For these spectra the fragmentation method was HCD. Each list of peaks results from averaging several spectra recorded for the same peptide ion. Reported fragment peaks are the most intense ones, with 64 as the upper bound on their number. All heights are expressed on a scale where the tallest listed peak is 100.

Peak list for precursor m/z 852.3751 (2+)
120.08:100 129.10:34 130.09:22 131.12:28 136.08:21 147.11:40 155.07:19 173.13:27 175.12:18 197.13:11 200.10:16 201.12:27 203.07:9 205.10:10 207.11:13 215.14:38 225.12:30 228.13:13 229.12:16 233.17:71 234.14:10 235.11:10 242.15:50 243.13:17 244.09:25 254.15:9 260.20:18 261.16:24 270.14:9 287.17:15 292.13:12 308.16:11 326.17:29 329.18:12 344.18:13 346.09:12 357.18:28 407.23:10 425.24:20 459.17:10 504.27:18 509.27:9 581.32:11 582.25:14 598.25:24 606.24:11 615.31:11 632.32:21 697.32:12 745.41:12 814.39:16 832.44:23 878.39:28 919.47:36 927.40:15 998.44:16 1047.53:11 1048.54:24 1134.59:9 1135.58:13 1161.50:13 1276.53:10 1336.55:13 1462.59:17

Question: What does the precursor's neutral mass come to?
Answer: Taking the proton mass 1.00728 off the m/z and then multiplying by 2 gives 1702.736 Da.

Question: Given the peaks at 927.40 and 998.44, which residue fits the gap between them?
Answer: Spacing 71.04 -> alanine (A), residue mass 71.04.

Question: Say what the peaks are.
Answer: 147.11 [y1]; 234.14 [y2]; 598.25 [y5]; 697.32 [y6]; 927.40 [y8]; 998.44 [y9]; 1161.50 [y10]; 1276.53 [y11]; 1462.59 [y13]; 242.15 [b2]; 357.18 [b3]; 878.39 [b8]; 129.10 [y1-H2O]; 130.09 [y1-NH3]; 225.12 [b2-NH3]; 329.18 [a3]; 136.08 [immonium Y]

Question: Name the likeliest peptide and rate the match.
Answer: IQDADYATEVS[+15.9949]NM[+15.9949]SK
Chance of being right: 99%
Other contenders: nothing close